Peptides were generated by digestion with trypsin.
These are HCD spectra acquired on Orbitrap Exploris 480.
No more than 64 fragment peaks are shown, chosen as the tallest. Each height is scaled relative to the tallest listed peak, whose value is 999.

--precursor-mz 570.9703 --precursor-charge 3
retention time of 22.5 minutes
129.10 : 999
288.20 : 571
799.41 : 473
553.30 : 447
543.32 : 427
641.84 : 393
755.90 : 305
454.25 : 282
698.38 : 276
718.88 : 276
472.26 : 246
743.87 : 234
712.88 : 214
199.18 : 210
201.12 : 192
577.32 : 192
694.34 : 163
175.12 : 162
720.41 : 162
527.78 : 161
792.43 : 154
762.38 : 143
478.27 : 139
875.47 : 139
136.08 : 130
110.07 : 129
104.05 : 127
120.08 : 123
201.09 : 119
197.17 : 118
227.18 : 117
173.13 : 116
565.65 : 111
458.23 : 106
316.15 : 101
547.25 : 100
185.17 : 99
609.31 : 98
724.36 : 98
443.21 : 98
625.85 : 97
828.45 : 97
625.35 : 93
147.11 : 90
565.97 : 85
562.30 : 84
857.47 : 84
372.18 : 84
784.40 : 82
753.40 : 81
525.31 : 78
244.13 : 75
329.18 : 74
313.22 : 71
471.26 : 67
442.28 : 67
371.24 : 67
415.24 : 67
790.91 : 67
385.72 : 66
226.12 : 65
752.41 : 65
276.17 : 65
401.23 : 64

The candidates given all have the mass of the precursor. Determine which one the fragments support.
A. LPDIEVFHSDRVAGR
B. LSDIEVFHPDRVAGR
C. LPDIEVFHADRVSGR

Option B, LSDIEVFHPDRVAGR. Series b and y, matched ions: 2 for A, 11 for B and 2 for C.

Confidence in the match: 99%
Identified fragments: y1 +R = 175.12 | y7^2 = 385.72 | y8^2 +H = 454.25 | y9^2 +F = 527.78 | y10^2 +V = 577.32 | y11^2 +E = 641.84 | y12^2 +I = 698.38 | y13^2 +D = 755.90 | y14^2 +S = 799.41 | b2 +LS = 201.12 | b3 +D = 316.15 | y7-NH3 = 753.40 | a2 = 173.13 | H immonium = 110.07 | F immonium = 120.08